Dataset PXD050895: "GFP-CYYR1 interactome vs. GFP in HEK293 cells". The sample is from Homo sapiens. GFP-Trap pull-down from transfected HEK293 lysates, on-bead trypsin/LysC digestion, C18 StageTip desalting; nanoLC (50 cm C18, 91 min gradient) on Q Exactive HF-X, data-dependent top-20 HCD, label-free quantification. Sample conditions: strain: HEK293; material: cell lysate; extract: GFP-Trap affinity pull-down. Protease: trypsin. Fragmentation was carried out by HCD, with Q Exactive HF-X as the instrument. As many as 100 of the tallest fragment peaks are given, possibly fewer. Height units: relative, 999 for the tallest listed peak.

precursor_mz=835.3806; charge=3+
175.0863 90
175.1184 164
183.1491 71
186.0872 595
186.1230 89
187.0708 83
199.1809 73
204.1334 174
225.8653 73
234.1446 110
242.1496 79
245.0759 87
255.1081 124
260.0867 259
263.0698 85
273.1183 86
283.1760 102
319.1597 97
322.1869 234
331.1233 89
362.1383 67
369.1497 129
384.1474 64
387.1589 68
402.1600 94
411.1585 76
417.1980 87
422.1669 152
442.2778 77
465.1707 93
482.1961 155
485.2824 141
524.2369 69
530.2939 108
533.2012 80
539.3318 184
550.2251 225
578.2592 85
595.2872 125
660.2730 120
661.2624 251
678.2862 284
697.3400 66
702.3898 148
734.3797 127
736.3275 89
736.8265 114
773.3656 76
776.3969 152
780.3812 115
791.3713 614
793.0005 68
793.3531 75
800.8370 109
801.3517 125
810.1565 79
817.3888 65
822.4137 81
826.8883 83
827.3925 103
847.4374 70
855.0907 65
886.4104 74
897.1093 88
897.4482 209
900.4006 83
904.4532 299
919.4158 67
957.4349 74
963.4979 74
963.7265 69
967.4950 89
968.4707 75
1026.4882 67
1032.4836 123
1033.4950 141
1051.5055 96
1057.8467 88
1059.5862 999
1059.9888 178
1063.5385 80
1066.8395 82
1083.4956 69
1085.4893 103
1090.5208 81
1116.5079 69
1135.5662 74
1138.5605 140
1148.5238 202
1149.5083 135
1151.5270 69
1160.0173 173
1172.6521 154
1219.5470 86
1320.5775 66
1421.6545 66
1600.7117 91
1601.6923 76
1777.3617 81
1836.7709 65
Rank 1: NASNPLAHYDTTADEILQQCDGK [confident, 99%]
Modifications: none
Elemental formula: C104H162N30O40S
Calculated mass: 2503.1285 Da
Mass error: -3.4 ppm
Intensity explained: 40%
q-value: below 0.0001
Species: Homo sapiens
Interpreted peaks: 186.0872 b2; 186.1230 y2-H2O; 204.1334 y2; 255.1081 b3-H2O; 273.1183 b3; 319.1597 y3; 322.1869 int(LAH); 369.1497 b4-H2O; 387.1589 b4; 422.1669 y4; 533.2012 y5-NH3; 550.2251 y5; 660.2730 y6-H2O; 661.2624 y6-NH3; 678.2862 y6; 736.3275 b14++; 736.8265 b14++ 13C; 773.3656 y7-H2O; 791.3713 y7; 800.8370 b15++; 904.4532 y8; 968.4707 b9; 1033.4950 y9; 1083.4956 b10; 1116.5079 y20++; 1148.5238 y10; 1151.5270 y21-NH3++; 1160.0173 y21++; 1219.5470 y11; 1421.6545 y13; 1600.7117 b15; 1836.7709 y16